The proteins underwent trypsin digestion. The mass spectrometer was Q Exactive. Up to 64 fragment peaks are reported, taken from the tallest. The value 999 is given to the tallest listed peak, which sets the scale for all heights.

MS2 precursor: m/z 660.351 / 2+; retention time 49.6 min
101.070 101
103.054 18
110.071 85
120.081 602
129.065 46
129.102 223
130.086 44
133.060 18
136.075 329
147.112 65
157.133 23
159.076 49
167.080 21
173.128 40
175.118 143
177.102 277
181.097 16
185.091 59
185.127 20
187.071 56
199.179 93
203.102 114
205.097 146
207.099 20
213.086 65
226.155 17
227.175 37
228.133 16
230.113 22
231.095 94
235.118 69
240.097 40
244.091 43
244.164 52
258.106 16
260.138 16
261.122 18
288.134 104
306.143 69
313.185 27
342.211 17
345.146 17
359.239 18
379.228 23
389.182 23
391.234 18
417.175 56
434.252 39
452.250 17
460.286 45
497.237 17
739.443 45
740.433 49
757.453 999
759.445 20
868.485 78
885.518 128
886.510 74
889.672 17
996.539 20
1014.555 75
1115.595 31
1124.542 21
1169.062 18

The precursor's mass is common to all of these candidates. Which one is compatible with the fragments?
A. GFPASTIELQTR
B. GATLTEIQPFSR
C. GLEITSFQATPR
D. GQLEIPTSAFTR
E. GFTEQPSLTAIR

E, GFTEQPSLTAIR. Match counts for b and y ions: 4 for A, 3 for B, 1 for C, 1 for D and 10 for E.

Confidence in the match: confident, 99%
Ion assignments: 175.12 -> y1+ | 359.24 -> y3+ | 460.29 -> y4+ | 757.45 -> y7+ | 379.23 -> y7++ | 885.52 -> y8+ | 1014.56 -> y9+ | 1115.60 -> y10+ | 205.10 -> b2+ | 306.14 -> b3+ | 342.21 -> y3-NH3+ | 739.44 -> y7-H2O+ | 740.43 -> y7-NH3+ | 868.49 -> y8-NH3+ | 434.25 -> y8-H2O++ | 996.54 -> y9-H2O+ | 288.13 -> b3-H2O+ | 417.18 -> b4-H2O+ | 177.10 -> a2+ | 157.13 -> internal-AI-CO | 167.08 -> internal-PS-H2O | 185.09 -> internal-PS | 185.13 -> internal-AI | 203.10 -> internal-TE-CO | 213.09 -> internal-TE-H2O | 230.11 -> internal-EQ-CO | 231.10 -> internal-TE | 240.10 -> internal-EQ-H2O | 258.11 -> internal-EQ | 101.07 -> immonium Q | 120.08 -> immonium F